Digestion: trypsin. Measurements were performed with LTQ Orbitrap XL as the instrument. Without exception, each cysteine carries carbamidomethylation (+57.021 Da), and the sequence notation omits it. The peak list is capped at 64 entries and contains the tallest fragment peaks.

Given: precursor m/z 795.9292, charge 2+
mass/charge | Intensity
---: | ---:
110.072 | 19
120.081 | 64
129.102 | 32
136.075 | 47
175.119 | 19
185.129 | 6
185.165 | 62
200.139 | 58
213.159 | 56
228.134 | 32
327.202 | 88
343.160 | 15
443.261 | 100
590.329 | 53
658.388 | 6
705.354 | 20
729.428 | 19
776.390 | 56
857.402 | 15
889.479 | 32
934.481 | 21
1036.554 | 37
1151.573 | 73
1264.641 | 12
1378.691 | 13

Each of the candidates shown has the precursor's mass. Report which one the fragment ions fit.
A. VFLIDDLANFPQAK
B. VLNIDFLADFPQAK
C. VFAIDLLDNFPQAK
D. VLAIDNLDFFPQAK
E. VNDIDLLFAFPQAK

Answer: B

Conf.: almost certain, 99%
Fragment matches: 120.081 (Imm-F); 129.102 (y1-18); 185.129 (int LA); 185.165 (a2); 200.139 (y2-18); 213.159 (b2); 228.134 (int LN); 327.202 (b3); 343.160 (int NID); 443.261 (y4); 590.329 (y5); 705.354 (y6); 776.390 (y7); 889.479 (y8); 1036.554 (y9); 1151.573 (y10); 1264.641 (y11); 1378.691 (y12)